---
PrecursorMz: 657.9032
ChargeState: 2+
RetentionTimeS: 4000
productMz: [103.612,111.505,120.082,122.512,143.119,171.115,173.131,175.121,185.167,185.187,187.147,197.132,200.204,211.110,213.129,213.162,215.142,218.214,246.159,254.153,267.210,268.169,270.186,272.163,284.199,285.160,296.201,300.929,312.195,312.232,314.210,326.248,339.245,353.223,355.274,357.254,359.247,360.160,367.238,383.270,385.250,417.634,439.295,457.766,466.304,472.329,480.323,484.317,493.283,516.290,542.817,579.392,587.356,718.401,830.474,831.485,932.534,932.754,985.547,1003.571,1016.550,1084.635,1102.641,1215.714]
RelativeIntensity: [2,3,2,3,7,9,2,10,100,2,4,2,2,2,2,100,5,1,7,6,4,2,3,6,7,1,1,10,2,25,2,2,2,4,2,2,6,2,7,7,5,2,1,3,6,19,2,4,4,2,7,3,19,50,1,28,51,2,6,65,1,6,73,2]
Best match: VIVATLMDLIAR [99%]
Mods: none; Molecular formula: C59H107N15O16S; Calculated mass: 1313.7741 Da; Precursor mass error: +13.5 ppm; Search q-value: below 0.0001; Observed mass: 1313.792 Da; Residues whose order the peaks leave open: V1-I2
What each peak is:
a2: 185.167
b2: 213.162
y10: 1102.641
y9: 1003.571
y8: 932.534
y6: 718.401
y7: 831.485
b3: 312.232
y4: 472.329
y5: 587.356
y1: 175.121
internal VA: 171.115
b4: 383.270
internal IVA: 284.199
y10-H2O++: 542.817
y2: 246.159
internal VA-CO: 143.119
internal VAT: 272.163
y10-H2O: 1084.635
b5-H2O: 466.304
y3: 359.247
internal VAT-H2O: 254.153
internal IVAT: 385.250
internal TL: 215.142
internal TL-CO: 187.147
y9-H2O++: 493.283
b5: 484.317
b6-H2O: 579.392
y8-H2O++: 457.766
internal LMD: 360.160
a4: 355.274
internal TL-H2O: 197.132

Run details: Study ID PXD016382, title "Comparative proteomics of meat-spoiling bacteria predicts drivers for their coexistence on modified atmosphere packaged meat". Sample conditions: material: bacterial cells; medium: meat simulation medium; time: exponential growth phase. Digestion: trypsin. The fragmentation method was HCD, and the measurements were made on Q Exactive HF-X.